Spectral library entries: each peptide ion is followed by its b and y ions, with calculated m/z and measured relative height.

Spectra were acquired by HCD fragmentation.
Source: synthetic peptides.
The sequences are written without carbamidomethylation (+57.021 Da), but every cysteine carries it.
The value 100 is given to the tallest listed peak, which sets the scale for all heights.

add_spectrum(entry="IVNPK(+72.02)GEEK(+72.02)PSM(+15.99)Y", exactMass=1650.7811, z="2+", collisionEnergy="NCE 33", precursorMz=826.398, mz_array=[182.081,213.160,327.203,329.117,416.149,424.255,470.243,513.201,624.372,681.393,713.317,810.436,939.478,1139.594,1325.593], intensity_array=[2.6,25.6,23.6,36.4,17.8,2.8,2.9,100.0,10.3,2.4,6.0,5.5,14.2,16.2,5.9], assignment=["y1","b2","b3","y2","y3","b4","b8++","y4","b5","b6","y5","b7","b8","b9","y10"])

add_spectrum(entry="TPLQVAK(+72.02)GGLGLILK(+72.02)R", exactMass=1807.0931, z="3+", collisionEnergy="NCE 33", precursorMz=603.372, mz_array=[175.119,199.108,301.205,312.192,375.235,405.740,434.250,440.250,462.761,488.319,539.319,601.403,610.356,714.487,771.509,810.472,867.493,884.593,924.515,941.614,998.636,1094.620], intensity_array=[34.6,4.2,7.4,4.1,28.6,6.9,7.9,10.7,10.5,75.2,14.7,72.1,16.1,25.3,100.0,7.7,4.5,5.7,25.0,4.8,13.5,17.9], assignment=["y1","b2","y4++","b3","y2","b7++","b8++","b4","b9++","y3","b5","y4","b6","y5","y6","b7","b8","y7","b9","y8","y9","b11"])

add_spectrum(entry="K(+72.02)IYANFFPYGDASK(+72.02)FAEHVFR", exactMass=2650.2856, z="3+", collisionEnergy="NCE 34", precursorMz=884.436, mz_array=[175.119,314.207,322.187,421.256,477.271,558.315,687.357,718.352,758.394,848.410,905.463,921.944,1105.579,1192.611,1263.648,1378.675,1435.696,1598.760,1695.812], intensity_array=[44.2,56.0,18.5,15.8,29.6,31.4,22.7,10.6,36.9,50.4,69.1,17.9,18.6,31.8,25.0,29.9,54.8,27.4,100.0], assignment=["y1","b2","y2","y3","b3","y4","y5","y12++","y6","y14++","y7","y15++","y8","y9","y10","y11","y12","y13","y14"])

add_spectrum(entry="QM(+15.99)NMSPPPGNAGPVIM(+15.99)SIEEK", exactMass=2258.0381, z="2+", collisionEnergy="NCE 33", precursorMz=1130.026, mz_array=[147.113,276.155,405.198,518.282,605.314,729.369,752.349,777.895,826.422,865.434,1061.555,1118.576,1189.613,1457.730,1554.783,1651.836], intensity_array=[64.2,53.5,56.2,22.6,64.6,43.9,55.7,100.0,79.0,47.7,36.4,65.4,41.7,55.0,61.4,71.5], assignment=["y1","y2","y3","y4","y5","y14++","y6","y15++","y16++","y7","y9","y10","y11","y14","y15","y16"])